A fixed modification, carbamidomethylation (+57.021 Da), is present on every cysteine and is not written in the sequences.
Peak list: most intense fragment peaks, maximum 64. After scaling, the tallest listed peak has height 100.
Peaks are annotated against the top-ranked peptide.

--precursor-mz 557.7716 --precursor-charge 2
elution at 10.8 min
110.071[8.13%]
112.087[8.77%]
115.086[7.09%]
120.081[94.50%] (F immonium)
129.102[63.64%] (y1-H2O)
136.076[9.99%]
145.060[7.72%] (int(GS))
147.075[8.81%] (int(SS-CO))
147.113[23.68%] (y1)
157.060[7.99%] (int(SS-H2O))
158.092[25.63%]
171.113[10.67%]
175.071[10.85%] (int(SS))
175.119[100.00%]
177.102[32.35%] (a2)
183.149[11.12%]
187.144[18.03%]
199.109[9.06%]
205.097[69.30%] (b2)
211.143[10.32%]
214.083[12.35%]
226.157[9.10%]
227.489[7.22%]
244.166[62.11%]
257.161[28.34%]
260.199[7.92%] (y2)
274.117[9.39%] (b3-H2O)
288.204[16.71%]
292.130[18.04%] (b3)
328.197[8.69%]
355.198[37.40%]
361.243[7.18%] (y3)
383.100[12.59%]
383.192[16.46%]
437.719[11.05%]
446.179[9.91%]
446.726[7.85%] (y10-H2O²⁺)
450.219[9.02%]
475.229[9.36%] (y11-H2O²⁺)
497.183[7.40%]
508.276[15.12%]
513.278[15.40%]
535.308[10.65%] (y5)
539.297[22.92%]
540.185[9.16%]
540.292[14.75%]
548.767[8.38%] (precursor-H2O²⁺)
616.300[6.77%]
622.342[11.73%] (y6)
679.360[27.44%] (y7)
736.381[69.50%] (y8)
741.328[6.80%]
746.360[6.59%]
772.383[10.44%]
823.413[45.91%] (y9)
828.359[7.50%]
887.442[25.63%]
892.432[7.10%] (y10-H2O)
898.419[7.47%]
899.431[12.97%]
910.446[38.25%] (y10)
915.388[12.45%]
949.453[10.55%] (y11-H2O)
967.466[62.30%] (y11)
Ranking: {"FGSSGGSSSTIK": "99%"}
Backbone bonds with an ion: 10 of 11
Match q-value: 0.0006
Specificity: one end was not made by the enzyme
Order not fixed by the main ion series: none

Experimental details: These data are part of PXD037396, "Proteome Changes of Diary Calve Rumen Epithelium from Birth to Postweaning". This sample is of Bos taurus origin. Sample conditions: strain: Holstein; material: rumen epithelium. Proteolytic enzyme: trypsin. Fragmentation by HCD; spectra measured on Q Exactive HF.